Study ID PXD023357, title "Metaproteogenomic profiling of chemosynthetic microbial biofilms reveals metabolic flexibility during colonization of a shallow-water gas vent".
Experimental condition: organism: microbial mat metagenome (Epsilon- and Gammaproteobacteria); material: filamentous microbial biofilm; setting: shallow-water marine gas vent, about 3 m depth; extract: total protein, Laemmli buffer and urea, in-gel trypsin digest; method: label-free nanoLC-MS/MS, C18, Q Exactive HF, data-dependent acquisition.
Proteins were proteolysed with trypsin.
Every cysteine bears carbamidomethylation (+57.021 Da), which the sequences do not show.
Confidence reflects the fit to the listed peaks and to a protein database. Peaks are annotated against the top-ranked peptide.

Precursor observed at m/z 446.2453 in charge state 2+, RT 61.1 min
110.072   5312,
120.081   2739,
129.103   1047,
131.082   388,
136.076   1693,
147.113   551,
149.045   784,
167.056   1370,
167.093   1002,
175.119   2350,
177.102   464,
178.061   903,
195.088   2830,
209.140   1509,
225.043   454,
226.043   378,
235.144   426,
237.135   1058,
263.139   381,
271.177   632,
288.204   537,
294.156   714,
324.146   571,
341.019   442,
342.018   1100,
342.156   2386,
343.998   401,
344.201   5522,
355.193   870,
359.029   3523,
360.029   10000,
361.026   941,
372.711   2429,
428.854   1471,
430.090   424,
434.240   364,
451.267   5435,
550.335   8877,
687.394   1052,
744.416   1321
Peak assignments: 175.119 = y(1) +R; 288.204 = y(2) +L; 451.267 = y(3) +Y; 550.335 = y(4) +V; 687.394 = y(5) +H; 344.201 = y(5)²⁺; 744.416 = y(6) +G; 372.711 = y(6)²⁺; 342.156 = b(3) +FGH; 271.177 = y(2)-NH3; 434.240 = y(3)-NH3; 324.146 = b(3)-H2O; 177.102 = a(2); 167.093 = int. GH-CO; 195.088 = int. GH; 209.140 = int. HV-CO; 235.144 = int. VY-CO; 237.135 = int. HV; 263.139 = int. VY; 294.156 = int. GHV; 110.072 = immonium H; 120.081 = immonium F; 136.076 = immonium Y
Proposed peptide: FGHVYLR [99%]
Modifications: none
Monoisotopic mass: 890.4763 Da
Precursor mass error: -0.3 ppm
Share of listed intensity explained: 66%
Backbone bonds with an ion: 6 of 6
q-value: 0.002
Neutral mass: 890.476 Da
Order not shown by the fragments: none